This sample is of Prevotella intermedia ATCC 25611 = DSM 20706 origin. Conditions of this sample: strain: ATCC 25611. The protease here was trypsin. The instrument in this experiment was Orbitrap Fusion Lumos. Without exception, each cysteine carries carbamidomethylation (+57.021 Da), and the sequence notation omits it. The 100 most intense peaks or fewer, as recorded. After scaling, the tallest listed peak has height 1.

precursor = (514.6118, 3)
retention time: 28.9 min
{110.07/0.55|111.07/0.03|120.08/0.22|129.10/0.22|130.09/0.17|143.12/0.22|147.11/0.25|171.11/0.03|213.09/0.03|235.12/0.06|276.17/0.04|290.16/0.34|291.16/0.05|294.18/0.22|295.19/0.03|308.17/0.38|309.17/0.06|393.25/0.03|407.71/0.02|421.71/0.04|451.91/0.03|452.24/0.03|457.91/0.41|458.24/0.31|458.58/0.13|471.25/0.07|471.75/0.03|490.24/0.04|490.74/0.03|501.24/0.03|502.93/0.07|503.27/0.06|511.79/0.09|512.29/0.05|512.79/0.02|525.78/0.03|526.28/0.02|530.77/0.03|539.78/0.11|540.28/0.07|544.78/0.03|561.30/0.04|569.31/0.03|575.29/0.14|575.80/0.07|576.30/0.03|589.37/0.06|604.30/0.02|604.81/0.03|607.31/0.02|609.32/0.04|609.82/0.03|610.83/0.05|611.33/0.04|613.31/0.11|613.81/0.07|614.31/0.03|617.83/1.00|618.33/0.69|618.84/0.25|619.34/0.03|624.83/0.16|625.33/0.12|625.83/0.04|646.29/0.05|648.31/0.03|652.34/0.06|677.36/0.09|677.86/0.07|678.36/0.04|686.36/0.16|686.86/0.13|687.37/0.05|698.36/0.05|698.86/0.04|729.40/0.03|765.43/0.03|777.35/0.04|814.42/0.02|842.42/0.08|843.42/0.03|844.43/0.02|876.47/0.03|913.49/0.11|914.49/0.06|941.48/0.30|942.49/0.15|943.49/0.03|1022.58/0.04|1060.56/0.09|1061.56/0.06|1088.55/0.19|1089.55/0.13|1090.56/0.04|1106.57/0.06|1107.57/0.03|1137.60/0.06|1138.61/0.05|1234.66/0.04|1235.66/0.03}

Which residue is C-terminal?
K, that is, lysine.

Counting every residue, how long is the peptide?
13 residues in total.

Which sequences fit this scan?
1) GIHPDNYRPVVFK [99%]

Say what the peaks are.
110.07 (H immonium), 111.07 (H immonium 13C), 120.08 (F immonium), 129.10 (y1-H2O), 130.09 (y1-NH3), 143.12 (a2), 147.11 (y1), 171.11 (b2), 213.09 (internal-PD), 235.12 (internal-HP), 276.17 (y2-H2O), 290.16 (b3-H2O), 291.16 (b3-H2O 13C), 294.18 (y2), 295.19 (y2 13C), 308.17 (b3), 309.17 (b3 13C), 393.25 (y3), 457.91 (y11^3), 458.24 (y11^3 13C), 458.58 (y11^3 13C2), 511.79 (y8^2), 512.29 (y8^2 13C), 512.79 (y8^2 13C2), 569.31 (y9^2), 575.29 (b10^2), 575.80 (b10^2 13C), 576.30 (b10^2 13C2), 589.37 (y5), 609.32 (y10-NH3^2), 609.82 (y10-NH3^2 13C), 617.83 (y10^2), 618.33 (y10^2 13C), 618.84 (y10^2 13C2), 619.34 (y10^2 13C3), 624.83 (b11^2), 625.33 (b11^2 13C), 625.83 (b11^2 13C2), 646.29 (internal-PDNYR), 677.36 (y11-H2O^2), 677.86 (y11-H2O^2 13C), 678.36 (y11-H2O^2 13C2), 686.36 (y11^2), 686.86 (y11^2 13C), 687.37 (y11^2 13C2), 698.36 (b12^2), 698.86 (b12^2 13C), 1022.58 (y8), 1137.60 (y9), 1138.61 (y9 13C), 1234.66 (y10), 1235.66 (y10 13C)